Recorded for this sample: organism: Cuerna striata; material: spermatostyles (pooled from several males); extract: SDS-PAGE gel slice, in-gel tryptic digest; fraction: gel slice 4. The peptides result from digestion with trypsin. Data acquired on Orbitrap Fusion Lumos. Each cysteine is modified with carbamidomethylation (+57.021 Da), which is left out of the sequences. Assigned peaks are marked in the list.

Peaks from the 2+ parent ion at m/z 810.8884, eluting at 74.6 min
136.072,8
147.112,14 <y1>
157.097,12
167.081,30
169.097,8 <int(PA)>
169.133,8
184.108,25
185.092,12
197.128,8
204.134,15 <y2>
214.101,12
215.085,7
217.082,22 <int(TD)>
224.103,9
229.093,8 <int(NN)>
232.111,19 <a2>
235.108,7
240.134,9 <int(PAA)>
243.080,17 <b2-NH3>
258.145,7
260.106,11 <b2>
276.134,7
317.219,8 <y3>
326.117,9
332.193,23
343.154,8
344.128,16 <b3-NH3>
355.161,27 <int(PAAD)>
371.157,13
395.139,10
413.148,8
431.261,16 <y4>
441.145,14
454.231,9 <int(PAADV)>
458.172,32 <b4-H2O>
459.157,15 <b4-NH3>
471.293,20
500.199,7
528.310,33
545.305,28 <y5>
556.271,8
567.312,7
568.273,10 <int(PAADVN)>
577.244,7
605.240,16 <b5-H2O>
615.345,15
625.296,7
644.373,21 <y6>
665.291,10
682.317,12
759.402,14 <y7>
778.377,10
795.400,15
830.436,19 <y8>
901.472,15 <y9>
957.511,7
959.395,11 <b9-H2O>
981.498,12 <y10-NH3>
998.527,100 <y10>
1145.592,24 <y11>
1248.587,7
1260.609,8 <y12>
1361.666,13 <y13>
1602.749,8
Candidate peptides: {"QMTDFPAADVNNLGK": "99%"}
Modified residues: none | Elemental formula: C69H109N19O24S | Precursor error: +0.5 ppm | Matched intensity: 56% | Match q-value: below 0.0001 | Protein: Cytosol aminopeptidase (g.16878, A0A1B6FFC7) | Location: 452-466 | Measured neutral mass: 1619.762 Da | Residues the ladder does not order: Q1-M2